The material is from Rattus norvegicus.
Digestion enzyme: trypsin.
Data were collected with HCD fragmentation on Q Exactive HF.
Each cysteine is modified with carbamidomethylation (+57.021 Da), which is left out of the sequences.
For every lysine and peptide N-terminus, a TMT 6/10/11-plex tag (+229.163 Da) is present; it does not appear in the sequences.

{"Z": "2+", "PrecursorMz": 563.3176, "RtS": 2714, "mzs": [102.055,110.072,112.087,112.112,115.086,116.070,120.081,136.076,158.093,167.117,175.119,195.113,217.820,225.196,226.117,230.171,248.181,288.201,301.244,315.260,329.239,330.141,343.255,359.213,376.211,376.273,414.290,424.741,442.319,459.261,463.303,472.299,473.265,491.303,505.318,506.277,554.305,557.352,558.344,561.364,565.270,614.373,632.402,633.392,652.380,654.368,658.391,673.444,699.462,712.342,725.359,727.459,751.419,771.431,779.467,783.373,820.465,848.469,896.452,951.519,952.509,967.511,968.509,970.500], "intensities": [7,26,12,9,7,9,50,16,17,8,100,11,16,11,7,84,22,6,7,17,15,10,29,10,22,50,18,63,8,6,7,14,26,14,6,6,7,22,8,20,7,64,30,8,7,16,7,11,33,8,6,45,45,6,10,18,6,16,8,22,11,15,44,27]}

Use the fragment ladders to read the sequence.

Neutral precursor mass: 1124.621 Da, from m/z 563.3176 at charge 2+.

y ions, from the C-terminus, starting at water plus a proton (19.018):
y1 175.119: +156.101 = R
y? 565.270: +390.151 = a gap, not read here
y? 712.342: +147.072 = F
y? 783.373: +71.031 = A
Going from the last y ion to the whole peptide (MH+): 342.25 = L/I with the terminal +229.16

Reading the b ions from the N-terminus, with a proton (1.007) as the start:
b1 343.255: +342.248 = L/I with the terminal +229.16
b2 414.290: +71.035 = A
b3 561.364: +147.074 = F
b4 632.402: +71.038 = A
b5 779.467: +147.065 = F
b7 951.519: +172.052 = a gap consistent with D + G
Beyond the last b ion, up to the whole peptide (MH+, less water): 156.10 = R

These singly charged ions give only part of the sequence: LAFAF[172.052 Da]R. Leu and Ile weigh the same, so both are written L.

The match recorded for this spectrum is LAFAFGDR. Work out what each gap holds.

172.052 Da is GD, whose residues add up to 172.048.
Whole peptide: calculated 1124.618 Da, measured 1124.621.

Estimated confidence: near certain
Interpreted peaks: 175.119: y1+, 230.171: tag ion, 120.081: imm(F), 632.402: b4+, 343.255: b1+, 951.519: b7+, 561.364: b3+, 783.373: y7+, 414.290: b2+, 158.093: y1-NH3+, 315.260: a1+, 112.087: imm(R-NH3), 779.467: b5+, 330.141: y3-NH3+, 712.342: y6+, 565.270: y5+, 554.305: p-H2O++